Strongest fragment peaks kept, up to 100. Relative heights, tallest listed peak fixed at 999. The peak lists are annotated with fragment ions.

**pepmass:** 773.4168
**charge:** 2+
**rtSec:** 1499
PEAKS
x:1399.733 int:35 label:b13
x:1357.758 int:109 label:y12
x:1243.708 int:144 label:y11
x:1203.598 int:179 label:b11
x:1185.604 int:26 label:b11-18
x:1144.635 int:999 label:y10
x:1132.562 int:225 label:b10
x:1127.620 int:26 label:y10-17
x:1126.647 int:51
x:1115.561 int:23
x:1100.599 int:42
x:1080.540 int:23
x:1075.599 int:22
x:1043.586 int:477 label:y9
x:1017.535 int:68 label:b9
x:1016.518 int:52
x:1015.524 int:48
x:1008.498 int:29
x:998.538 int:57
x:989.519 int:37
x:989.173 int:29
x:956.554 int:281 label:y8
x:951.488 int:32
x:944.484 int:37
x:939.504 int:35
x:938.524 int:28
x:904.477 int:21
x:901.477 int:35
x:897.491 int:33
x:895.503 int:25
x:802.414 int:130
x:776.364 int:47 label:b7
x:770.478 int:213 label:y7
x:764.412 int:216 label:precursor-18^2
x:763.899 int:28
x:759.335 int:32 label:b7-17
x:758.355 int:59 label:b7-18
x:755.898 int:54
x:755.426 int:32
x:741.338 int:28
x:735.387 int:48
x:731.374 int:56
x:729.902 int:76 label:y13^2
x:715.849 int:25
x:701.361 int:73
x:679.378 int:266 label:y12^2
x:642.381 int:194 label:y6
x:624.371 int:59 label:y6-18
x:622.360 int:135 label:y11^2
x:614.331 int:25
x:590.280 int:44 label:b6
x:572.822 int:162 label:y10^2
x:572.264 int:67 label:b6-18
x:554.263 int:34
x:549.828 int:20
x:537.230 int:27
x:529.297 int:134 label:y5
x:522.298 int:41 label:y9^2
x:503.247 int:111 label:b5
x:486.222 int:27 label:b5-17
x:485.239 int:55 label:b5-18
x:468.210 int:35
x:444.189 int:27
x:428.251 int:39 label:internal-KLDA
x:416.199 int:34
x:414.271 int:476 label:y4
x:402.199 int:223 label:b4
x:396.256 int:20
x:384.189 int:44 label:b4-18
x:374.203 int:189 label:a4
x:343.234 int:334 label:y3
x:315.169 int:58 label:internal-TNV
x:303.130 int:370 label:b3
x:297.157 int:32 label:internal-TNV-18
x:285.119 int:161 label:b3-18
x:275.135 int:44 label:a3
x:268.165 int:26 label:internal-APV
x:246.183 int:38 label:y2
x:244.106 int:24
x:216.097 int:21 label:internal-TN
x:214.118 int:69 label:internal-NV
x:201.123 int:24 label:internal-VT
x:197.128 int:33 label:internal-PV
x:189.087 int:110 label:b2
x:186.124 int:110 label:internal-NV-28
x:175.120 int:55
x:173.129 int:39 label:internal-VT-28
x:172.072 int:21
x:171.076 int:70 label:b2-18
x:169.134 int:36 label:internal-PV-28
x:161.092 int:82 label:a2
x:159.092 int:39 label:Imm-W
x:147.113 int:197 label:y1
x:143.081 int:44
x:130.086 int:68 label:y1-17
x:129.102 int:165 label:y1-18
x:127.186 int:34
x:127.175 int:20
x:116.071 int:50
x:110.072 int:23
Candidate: STNVTSWKLDAPVK
Conf.: firm
Mods: none
Molecular formula: C69H112N18O22
Precursor mass error: -0.5 ppm
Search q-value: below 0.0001
Protein: Serine/threonine protein kinase (Amuc_0196, B2UM91)
Location: 495-508
Protein's organism: Akkermansia muciniphila
Residues the ladder does not order: none

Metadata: Origin (species): Akkermansia muciniphila ATCC BAA-835. Conditions of this sample: strain: MucT (ATCC BAA-835); material: cells; medium: basal medium; treatment: vehicle control; time: 21 h. Proteins were proteolysed with trypsin. For these measurements the instrument was Orbitrap Exploris 480 and fragmentation was done by HCD.